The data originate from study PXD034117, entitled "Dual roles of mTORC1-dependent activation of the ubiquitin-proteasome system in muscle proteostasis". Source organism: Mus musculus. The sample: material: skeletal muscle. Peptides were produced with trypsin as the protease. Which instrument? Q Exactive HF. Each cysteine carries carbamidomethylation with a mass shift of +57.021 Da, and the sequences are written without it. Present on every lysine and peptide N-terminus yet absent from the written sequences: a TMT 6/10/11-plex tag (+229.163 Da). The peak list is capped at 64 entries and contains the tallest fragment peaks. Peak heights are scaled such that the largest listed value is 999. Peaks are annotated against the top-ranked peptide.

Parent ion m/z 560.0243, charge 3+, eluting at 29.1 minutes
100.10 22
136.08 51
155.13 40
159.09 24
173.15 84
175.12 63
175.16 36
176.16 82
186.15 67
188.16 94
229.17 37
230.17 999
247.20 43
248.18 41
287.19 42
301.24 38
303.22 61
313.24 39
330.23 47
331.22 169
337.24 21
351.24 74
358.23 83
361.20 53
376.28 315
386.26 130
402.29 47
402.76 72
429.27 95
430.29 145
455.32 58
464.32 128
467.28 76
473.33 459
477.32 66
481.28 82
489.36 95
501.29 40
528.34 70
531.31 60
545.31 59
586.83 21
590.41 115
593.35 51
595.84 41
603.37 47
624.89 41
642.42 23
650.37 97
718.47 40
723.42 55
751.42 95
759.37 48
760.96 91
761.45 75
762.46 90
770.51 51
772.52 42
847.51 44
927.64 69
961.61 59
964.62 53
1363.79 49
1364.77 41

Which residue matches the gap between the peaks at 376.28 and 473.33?
gap=97.05; residue=proline (P); residue mass=97.05

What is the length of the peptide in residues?
Length: 9 residues.

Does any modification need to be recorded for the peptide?
No reportable modification.

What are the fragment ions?
376.28 [y1 +K] | 473.33 [y2 +P] | 927.64 [y4 +PK] | 464.32 [y4^2] | 624.89 [y7^2 +YGT] | 331.22 [b1 +T] | 430.29 [b2 +V] | 593.35 [b3 +Y] | 650.37 [b4 +G] | 751.42 [b5 +T] | 603.37 [b7^2 +PK] | 455.32 [y2-H2O] | 303.22 [a1] | 402.29 [a2] | 723.42 [a5] | 136.08 [imm(Y)] | 230.17 [cleaved tag]

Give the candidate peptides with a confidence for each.
TVYGTPKPK
How sure: very strong
Also possible: none in contention

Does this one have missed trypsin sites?
No missed sites.